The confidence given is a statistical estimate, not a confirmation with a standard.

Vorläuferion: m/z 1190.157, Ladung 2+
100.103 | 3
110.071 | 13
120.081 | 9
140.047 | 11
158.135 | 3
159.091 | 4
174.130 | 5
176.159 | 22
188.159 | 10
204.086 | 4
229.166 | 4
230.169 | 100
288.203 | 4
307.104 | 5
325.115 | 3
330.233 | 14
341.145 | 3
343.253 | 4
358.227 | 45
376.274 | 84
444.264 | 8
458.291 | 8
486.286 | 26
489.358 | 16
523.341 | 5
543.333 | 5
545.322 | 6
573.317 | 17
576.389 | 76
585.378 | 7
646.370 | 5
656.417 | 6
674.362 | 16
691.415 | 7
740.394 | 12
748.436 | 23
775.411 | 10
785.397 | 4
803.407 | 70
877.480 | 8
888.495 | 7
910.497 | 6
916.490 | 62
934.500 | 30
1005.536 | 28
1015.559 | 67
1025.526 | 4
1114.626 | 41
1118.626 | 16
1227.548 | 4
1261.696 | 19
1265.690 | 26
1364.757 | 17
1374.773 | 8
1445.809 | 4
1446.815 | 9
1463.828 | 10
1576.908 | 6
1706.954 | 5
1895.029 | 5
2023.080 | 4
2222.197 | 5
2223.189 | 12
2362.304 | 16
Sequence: [TMT6plex]-QQSTEIVVFLAGEGDSLK[TMT6plex] - high
Mods: a TMT 6/10/11-plex tag on the N-terminus and a TMT 6/10/11-plex tag on K18; Elemental formula: C100[13C]8H177N23[15N]2O34; Theoretical neutral mass: 2378.3099 Da; Explained intensity: 81%; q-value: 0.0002; Protein: Constitutive coactivator of PPAR-gamma-like protein 1 homolog (NEMVEDRAFT_v1g240506, A7RT77); Organism: Nematostella vectensis; Neutral mass: 2378.299 Da; Order taken from the database: none
Assigned peaks:
100.103 | 3 unassigned
110.071 | 13 unassigned
120.081 | 9 imm. F
140.047 | 11 unassigned
158.135 | 3 unassigned
159.091 | 4 unassigned
174.130 | 5 unassigned
176.159 | 22 unassigned
188.159 | 10 unassigned
204.086 | 4 unassigned
229.166 | 4 unassigned
230.169 | 100 whole tag
288.203 | 4 unassigned
307.104 | 5 unassigned
325.115 | 3 unassigned
330.233 | 14 a1
341.145 | 3 unassigned
343.253 | 4 unassigned
358.227 | 45 b1
376.274 | 84 y1
444.264 | 8 unassigned
458.291 | 8 a2
486.286 | 26 b2
489.358 | 16 y2
523.341 | 5 unassigned
543.333 | 5 unassigned
545.322 | 6 a3
573.317 | 17 b3
576.389 | 76 y3
585.378 | 7 unassigned
646.370 | 5 a4
656.417 | 6 unassigned
674.362 | 16 b4
691.415 | 7 y4
740.394 | 12 unassigned
748.436 | 23 y5
775.411 | 10 a5
785.397 | 4 b5-H2O
803.407 | 70 b5
877.480 | 8 y6
888.495 | 7 a6
910.497 | 6 unassigned
916.490 | 62 b6
934.500 | 30 y7
1005.536 | 28 y8
1015.559 | 67 b7
1025.526 | 4 unassigned
1114.626 | 41 b8
1118.626 | 16 y9
1227.548 | 4 unassigned
1261.696 | 19 b9
1265.690 | 26 y10
1364.757 | 17 y11
1374.773 | 8 b10
1445.809 | 4 b11
1446.815 | 9 unassigned
1463.828 | 10 y12
1576.908 | 6 y13
1706.954 | 5 unassigned
1895.029 | 5 unassigned
2023.080 | 4 unassigned
2222.197 | 5 unassigned
2223.189 | 12 unassigned
2362.304 | 16 unassigned

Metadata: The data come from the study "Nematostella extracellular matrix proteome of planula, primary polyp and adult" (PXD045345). Material from Nematostella vectensis was analysed. Experimental condition: material: decellularized mesoglea (extracellular matrix). The digesting enzyme was trypsin. Data acquired on Q Exactive.